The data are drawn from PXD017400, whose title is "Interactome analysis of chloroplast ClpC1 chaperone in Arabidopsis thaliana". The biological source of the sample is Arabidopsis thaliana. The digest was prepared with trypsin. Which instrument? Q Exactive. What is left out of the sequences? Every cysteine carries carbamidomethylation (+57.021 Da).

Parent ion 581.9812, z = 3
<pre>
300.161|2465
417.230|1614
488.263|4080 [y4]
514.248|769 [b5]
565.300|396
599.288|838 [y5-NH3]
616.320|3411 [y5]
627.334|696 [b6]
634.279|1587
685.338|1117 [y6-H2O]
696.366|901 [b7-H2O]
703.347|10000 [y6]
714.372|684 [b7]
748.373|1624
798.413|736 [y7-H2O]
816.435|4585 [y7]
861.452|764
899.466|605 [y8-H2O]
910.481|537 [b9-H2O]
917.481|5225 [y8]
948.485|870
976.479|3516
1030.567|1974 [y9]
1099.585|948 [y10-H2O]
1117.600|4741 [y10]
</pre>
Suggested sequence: DVGELLSLTLSQAQNR, high
Calculated mass: 1742.9163 Da
Matched intensity: 77%
Cleavages seen: 8 of 15
Observed mass: 1742.922 Da
Stretches of unproven order: D1-L5, A13-R16